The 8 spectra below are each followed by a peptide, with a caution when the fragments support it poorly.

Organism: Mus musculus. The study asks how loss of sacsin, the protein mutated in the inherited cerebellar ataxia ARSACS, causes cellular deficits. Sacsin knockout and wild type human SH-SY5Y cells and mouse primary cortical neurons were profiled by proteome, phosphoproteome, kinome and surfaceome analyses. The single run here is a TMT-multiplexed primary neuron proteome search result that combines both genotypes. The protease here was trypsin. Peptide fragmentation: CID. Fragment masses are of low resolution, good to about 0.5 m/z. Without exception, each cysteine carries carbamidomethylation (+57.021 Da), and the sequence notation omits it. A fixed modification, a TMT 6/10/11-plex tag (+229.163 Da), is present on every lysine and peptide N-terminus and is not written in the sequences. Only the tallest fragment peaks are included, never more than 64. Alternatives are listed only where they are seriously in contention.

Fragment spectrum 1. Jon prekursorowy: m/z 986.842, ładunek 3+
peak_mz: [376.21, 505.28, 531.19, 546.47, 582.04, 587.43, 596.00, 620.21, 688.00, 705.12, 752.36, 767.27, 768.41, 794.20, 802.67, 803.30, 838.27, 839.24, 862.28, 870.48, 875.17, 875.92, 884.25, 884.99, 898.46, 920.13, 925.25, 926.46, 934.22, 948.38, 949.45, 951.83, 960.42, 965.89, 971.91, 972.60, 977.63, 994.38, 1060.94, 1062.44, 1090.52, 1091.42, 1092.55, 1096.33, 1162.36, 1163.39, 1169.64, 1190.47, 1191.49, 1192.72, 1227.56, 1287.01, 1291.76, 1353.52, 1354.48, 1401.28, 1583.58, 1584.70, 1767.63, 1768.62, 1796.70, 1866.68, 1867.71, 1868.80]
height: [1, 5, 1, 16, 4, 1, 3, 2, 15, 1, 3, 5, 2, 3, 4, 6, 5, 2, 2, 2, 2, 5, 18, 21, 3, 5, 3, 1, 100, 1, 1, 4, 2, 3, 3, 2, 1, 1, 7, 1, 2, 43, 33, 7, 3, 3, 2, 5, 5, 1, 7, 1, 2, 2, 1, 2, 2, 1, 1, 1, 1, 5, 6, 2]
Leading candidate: DDCM(ox)ACADGLKGVDGKGEK
Probability correct: 85%
Peak annotations:
m/z 934.22: b13²⁺
m/z 1091.42: y6
m/z 1092.55: y6 13C
m/z 884.99: b12²⁺
m/z 546.47: y6²⁺
m/z 1060.94: y14²⁺
m/z 1227.56: b17²⁺
m/z 1867.71: b13
m/z 803.30: y9²⁺
m/z 767.27: b4
m/z 875.92: b12-H2O²⁺
m/z 505.28: y2
m/z 838.27: b5
m/z 925.25: b13-H2O²⁺
m/z 596.00: y7²⁺
m/z 620.21: b3
m/z 839.24: b5 13C
m/z 1868.80: b13 13C
m/z 768.41: b4 13C

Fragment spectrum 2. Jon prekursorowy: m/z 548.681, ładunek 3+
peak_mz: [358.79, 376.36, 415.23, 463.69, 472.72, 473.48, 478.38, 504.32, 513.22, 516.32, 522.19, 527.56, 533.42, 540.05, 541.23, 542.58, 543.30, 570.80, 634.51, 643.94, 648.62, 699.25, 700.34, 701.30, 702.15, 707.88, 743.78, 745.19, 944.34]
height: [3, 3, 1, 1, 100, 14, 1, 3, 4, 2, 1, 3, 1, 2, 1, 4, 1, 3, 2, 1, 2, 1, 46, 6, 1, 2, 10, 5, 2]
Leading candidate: no peptide assigned

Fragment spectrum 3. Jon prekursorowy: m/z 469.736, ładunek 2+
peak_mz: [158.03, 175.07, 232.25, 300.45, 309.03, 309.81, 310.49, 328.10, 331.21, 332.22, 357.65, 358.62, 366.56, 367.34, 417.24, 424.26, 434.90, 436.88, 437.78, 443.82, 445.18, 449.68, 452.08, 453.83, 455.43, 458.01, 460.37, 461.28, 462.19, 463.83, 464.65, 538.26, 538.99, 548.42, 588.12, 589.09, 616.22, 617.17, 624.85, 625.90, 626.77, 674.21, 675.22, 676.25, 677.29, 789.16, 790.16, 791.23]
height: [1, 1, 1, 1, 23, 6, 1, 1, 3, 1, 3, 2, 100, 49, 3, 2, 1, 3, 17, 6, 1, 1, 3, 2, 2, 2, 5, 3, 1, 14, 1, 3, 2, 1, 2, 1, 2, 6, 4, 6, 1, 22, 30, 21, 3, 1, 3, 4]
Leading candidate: no confident match

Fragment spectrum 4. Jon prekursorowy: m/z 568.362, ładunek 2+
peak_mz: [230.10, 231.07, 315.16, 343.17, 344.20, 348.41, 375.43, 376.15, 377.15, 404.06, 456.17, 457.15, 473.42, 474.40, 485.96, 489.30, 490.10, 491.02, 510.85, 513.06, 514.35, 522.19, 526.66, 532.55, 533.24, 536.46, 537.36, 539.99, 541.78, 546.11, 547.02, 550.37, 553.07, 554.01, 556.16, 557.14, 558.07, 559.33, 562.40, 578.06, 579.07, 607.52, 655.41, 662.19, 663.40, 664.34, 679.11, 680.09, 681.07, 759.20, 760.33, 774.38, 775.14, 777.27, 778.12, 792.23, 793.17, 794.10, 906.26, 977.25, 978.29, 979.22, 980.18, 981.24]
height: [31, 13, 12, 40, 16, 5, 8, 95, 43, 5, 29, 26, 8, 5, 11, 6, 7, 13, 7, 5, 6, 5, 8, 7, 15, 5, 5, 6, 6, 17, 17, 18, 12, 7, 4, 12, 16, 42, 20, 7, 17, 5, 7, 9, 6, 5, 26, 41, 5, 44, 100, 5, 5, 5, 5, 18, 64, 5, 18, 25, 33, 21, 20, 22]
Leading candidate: unidentified

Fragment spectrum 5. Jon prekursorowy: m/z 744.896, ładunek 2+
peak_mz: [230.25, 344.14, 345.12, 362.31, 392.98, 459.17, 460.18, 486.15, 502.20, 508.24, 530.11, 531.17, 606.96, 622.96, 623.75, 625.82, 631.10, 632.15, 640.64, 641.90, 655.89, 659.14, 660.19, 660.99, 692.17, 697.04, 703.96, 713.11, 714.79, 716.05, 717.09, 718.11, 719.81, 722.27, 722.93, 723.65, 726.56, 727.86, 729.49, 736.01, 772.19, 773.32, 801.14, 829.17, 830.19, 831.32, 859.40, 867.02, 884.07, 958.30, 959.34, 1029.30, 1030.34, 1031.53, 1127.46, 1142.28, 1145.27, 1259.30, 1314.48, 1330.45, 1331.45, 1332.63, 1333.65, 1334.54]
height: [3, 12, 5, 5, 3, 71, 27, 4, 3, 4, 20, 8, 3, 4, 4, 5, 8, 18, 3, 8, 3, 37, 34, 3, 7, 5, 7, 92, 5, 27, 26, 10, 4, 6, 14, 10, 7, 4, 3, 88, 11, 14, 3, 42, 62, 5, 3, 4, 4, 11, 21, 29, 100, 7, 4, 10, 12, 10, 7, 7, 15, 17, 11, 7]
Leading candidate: unknown

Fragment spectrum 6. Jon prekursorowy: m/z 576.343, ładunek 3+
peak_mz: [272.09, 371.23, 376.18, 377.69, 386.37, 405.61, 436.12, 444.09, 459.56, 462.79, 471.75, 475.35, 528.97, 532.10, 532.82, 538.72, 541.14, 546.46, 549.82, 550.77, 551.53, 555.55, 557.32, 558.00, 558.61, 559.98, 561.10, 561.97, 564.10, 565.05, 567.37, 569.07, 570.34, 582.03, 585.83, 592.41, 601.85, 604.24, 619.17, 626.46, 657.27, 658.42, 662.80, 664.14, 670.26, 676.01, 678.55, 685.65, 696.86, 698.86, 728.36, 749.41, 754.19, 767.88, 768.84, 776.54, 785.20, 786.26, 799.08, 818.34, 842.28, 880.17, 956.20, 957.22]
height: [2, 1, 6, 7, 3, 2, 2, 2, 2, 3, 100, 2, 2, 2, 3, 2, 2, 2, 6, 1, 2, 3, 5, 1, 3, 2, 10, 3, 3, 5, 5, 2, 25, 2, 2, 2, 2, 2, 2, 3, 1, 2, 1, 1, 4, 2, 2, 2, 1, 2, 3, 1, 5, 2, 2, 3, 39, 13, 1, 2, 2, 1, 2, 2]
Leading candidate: TLLLDGNPFRVPR
Probability correct: 95%
Peak annotations:
m/z 471.75: y8²⁺
m/z 785.20: b5
m/z 570.34: prec-H2O³⁺
m/z 786.26: b5 13C
m/z 557.32: b3
m/z 670.26: b4
m/z 728.36: b11²⁺
m/z 956.20: b7
m/z 957.22: b7 13C

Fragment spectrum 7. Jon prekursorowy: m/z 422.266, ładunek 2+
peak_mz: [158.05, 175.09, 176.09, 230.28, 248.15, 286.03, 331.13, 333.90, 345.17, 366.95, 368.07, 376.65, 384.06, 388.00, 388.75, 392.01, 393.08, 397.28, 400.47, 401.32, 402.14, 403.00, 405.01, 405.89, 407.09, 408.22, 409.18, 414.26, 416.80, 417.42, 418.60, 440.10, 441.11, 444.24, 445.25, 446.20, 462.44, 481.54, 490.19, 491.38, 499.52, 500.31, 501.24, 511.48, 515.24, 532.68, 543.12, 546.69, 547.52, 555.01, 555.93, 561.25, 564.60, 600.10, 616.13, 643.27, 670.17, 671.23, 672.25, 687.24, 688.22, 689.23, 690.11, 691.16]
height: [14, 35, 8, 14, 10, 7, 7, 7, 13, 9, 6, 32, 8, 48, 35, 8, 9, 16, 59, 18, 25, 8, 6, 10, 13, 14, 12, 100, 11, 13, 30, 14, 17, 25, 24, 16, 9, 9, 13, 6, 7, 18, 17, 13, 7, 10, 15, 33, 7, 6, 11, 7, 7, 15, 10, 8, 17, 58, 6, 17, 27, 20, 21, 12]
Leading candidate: not identified

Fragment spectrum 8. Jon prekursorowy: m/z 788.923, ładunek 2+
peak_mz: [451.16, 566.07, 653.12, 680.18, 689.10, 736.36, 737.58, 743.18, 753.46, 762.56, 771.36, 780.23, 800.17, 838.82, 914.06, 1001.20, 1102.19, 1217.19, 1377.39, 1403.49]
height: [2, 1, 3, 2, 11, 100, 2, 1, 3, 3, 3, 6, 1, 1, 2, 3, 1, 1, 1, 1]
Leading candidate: no peptide assigned